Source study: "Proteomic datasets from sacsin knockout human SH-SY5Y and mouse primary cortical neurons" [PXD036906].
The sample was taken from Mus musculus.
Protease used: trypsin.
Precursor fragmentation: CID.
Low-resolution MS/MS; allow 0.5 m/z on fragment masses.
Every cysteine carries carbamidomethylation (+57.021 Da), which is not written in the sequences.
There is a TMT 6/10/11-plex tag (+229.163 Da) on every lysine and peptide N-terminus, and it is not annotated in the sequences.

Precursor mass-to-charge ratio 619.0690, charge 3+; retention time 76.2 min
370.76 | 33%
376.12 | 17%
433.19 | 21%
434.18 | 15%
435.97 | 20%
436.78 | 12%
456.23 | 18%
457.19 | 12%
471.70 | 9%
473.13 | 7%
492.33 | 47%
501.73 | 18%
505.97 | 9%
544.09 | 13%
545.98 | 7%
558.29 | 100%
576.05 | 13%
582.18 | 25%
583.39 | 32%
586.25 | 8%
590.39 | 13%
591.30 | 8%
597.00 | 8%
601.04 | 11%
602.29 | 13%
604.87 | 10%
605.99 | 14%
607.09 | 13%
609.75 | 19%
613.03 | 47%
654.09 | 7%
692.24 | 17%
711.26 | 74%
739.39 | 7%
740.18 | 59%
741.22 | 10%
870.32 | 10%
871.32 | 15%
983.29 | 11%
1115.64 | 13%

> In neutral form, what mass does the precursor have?
By the relation M = (m/z − 1.00728) × 3, M is 1854.185 Da.

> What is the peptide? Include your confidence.
#1 LVHIPGVGLPGPIK	95%

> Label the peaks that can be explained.
370.76 -> y5++ | 376.12 -> y1+ | 456.23 -> y7++ | 473.13 -> b7++ | 501.73 -> b8++ | 558.29 -> b9++ | 582.18 -> y10++ | 586.25 -> y3+ | 613.03 -> p-H2O+++ | 692.24 -> b4+ | 740.18 -> y5+ or b13++ | 1115.64 -> b9+

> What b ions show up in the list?
b4, b7, b8 and b9.